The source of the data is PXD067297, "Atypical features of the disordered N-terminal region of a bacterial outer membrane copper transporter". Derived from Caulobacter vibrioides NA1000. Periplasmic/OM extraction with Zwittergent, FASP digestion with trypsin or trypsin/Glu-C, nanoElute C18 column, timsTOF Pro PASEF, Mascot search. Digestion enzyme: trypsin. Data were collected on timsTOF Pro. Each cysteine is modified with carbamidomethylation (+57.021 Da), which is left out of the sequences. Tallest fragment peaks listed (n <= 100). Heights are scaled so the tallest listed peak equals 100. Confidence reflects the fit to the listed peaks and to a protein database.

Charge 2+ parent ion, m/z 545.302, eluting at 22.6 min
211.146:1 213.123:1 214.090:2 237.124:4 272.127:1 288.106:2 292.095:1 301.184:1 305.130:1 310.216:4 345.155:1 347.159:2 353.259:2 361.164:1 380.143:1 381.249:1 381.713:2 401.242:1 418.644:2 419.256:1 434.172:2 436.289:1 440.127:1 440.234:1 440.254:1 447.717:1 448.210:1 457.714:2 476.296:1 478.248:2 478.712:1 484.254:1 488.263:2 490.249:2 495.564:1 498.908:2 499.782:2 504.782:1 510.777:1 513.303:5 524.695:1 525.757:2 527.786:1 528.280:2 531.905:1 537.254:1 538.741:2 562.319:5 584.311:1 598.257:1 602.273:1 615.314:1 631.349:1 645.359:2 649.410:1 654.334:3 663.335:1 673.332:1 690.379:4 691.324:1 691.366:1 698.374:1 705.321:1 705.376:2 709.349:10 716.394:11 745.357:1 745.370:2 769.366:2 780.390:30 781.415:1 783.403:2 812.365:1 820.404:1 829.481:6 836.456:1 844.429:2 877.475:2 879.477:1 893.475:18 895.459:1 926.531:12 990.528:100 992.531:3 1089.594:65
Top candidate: VPIAM(+15.99)SQTVK, confident
Elemental formula: C47H84N12O15S | Calculated mass: 1088.5900 Da | Intensity explained: 73% | Source protein: TonB-dependent receptor (CCNA_00451, A0A0H3C3S0) | Precursor neutral mass: 1088.589 Da
Peak identities:
310.216,b3
381.249,b4
434.172,AM(+15.99)SQ internal
513.303,prec-64(2+)
528.280,b5
562.319,y5
615.314,b6
645.359,y6-64
709.349,y6
716.394,y7-64
780.390,y7
829.481,y8-64
844.429,b8
893.475,y8
926.531,y9-64
990.528,y9
1089.594,prec